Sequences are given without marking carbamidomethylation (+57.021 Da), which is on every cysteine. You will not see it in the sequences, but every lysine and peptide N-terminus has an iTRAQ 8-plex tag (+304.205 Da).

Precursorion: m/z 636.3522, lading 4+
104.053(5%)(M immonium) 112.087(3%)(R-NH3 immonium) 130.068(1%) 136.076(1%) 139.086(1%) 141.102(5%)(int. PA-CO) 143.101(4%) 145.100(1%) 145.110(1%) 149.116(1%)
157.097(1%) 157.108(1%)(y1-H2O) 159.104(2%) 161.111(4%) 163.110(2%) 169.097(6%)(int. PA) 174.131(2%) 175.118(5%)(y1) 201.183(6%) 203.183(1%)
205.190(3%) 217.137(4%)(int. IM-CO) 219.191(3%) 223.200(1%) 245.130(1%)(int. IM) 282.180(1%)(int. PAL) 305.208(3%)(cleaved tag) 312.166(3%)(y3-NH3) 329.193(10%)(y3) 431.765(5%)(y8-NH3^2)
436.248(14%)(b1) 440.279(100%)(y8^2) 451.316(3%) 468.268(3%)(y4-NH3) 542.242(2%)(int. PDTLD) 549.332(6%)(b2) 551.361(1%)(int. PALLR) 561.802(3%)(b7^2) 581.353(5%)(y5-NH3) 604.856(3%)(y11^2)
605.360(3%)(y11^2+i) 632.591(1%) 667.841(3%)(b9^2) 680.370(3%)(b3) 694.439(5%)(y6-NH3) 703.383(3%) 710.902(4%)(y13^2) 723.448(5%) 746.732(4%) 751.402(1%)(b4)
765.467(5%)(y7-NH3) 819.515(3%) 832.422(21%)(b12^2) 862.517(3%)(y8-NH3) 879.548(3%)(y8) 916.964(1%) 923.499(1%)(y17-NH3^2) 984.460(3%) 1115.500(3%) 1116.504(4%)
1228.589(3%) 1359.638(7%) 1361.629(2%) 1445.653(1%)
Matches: {"MIMATNRPDTLDPALLRPGR": "90%"}
Modified residues: only the fixed ones
Formula: C102[13C]7H188N33[15N]O31S2
Calculated monoisotopic mass: 2541.3826 Da
Error: -1.2 ppm
Explained intensity: 75%
Observed mass: 2541.380 Da

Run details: Proteins were digested with trypsin. The peptides were measured on Q Exactive.